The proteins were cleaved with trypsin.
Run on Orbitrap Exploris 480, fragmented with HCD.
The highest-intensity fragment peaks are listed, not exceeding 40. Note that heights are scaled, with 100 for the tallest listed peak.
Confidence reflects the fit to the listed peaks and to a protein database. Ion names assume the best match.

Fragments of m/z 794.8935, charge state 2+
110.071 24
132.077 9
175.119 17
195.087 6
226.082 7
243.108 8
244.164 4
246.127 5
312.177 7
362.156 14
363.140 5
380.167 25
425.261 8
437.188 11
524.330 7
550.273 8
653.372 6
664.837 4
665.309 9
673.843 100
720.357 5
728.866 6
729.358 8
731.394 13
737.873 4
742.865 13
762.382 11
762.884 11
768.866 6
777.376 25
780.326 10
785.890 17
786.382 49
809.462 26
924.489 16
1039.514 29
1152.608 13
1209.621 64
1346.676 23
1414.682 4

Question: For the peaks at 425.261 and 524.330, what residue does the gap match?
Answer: Difference 99.069, in line with valine (V) (residue mass 99.068).

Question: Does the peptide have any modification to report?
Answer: No.

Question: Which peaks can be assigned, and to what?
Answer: y1 = 175.119, y2 = 312.177, y3 = 425.261, y4 = 524.330, y5 = 653.372, y7 = 809.462, y8 = 924.489, y9 = 1039.514, y10 = 1152.608, y11 = 1209.621, y12 = 1346.676, y12^2+ = 673.843, y13^2+ = 737.873, b2 = 243.108, b3 = 380.167, b4 = 437.188, b5 = 550.273, b7 = 780.326, b13 = 1414.682, y12-H2O^2+ = 664.837, y13-H2O^2+ = 728.866, y13-NH3^2+ = 729.358, b2-NH3 = 226.082, b3-H2O = 362.156, b3-NH3 = 363.140, precursor-H2O^2+ = 785.890, precursor-NH3^2+ = 786.382, int HG = 195.087, immonium H = 110.071

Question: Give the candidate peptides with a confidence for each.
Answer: {"NQHGIDDGVEVLHR": "99%"}

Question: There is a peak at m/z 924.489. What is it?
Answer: Ion: y8. m/z: 924.489. Corresponds to the last 8 residues (DGVEVLHR), charge 1+.

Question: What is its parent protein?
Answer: Glycosyl transferase (DWX27_22695, A0AAQ0LIY0, Bacteroides intestinalis), residues 473 to 486 (shared; other genes: 4).